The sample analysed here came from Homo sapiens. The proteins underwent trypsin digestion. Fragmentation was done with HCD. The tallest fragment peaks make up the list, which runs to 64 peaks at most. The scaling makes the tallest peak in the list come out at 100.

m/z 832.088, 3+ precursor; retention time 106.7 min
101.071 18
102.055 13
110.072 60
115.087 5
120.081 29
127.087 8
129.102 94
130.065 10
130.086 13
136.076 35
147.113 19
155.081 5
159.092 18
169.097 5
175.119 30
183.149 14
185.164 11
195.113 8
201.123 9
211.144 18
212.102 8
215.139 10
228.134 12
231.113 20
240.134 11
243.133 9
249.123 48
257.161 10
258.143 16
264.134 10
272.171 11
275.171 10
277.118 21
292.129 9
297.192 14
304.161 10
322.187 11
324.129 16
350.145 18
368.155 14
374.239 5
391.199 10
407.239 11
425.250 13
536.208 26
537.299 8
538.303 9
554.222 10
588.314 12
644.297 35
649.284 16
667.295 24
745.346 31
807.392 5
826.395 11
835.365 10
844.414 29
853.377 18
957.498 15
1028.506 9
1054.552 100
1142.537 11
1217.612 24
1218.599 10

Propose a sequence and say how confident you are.
ETHADLWPAKQYPLVTPNEER
Confidence in the match: 0.99

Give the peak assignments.
101.071 [imm(Q)], 102.055 [a1], 110.072 [imm(H)], 136.076 [imm(Y)], 159.092 [imm(W)], 169.097 [internal PA], 175.119 [y1], 183.149 [internal PL-28], 201.123 [internal VT], 211.144 [internal PL], 212.102 [internal PN], 257.161 [internal KQ], 264.134 [internal QY-28], 292.129 [internal QY], 297.192 [internal PAK], 304.161 [y2], 324.129 [internal HAD], 350.145 [b3-18], 368.155 [b3], 425.250 [internal PAKQ], 536.208 [b5-18], 554.222 [b5], 588.314 [internal PAKQY], 644.297 [y5], 667.295 [b6], 745.346 [y6], 835.365 [b7-18], 844.414 [y7], 853.377 [b7], 957.498 [y8], 1054.552 [y9], 1217.612 [y10]

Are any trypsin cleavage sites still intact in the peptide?
Yes; the enzyme missed 1, after K10.